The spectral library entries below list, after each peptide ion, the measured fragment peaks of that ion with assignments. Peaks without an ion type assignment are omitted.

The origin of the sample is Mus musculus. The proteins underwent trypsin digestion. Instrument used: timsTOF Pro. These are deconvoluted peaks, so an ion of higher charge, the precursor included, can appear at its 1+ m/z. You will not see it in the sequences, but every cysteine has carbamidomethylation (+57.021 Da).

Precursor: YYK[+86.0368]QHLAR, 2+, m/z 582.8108
359.242; 3 y3
496.304; 1 y4
501.278; 4 y7²⁺
541.270; 5 b3
574.292; 2 prec-NH3²⁺
624.356; 16 y5
806.388; 1 b5
838.488; 2 y6
1001.547; 1 y7
1164.614; 100 prec
Probability: 0.90